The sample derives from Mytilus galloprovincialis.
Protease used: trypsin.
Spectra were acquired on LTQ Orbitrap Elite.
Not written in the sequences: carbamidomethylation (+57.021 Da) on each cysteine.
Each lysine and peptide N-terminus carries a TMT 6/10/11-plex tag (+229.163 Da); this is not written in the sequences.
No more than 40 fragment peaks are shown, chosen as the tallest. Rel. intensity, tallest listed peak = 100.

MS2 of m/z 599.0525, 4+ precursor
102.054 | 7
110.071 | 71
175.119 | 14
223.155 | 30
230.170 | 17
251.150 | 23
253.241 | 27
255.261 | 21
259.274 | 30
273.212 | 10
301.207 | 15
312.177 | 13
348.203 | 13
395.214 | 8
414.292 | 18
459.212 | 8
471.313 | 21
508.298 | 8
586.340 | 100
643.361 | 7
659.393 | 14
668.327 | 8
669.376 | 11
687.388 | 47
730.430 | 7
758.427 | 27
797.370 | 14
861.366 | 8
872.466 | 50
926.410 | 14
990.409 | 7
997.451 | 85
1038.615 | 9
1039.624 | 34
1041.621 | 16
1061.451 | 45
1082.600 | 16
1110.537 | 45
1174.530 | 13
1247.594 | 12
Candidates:
  ALGDTANPLHIAEECLM[+15.9949]HR (99%)
Chemical formula: C98[13C]4H166N29[15N]O32S2
Calculated mass: 2392.1830 Da
Explained intensity: 85%
Cleavages seen: 15 of 18
Protein's organism: Mytilus galloprovincialis
Measured neutral mass: 2392.181 Da
Residues the ladder does not order: P8-L9, E14-L16
Fragment assignments:
y1 +R 175.12
y2 +H 312.18
y3 +M[+15.9949] 459.21
y6 +ECL 861.37
y7 +E 990.41
y8 +A 1061.45
y9 +I 1174.53
b1 +A 301.21
b2 +L 414.29
b3 +G 471.31
b4 +D 586.34
b5 +T 687.39
b6 +A 758.43
b7 +N 872.47
b9 +PL 1082.60
y3-CH4SO 395.21
y4-CH4SO 508.30
y5-CH4SO 668.33
y6-CH4SO 797.37
y7-CH4SO 926.41
y8-CH4SO 997.45
y9-CH4SO 1110.54
y10-CH4SO 1247.59
b5-H2O 669.38
a1 273.21
a5 659.39
a6 730.43
internal LH-CO 223.16
internal LH 251.15
internal PLH 348.20
imm. E 102.05
imm. H 110.07
whole tag 230.17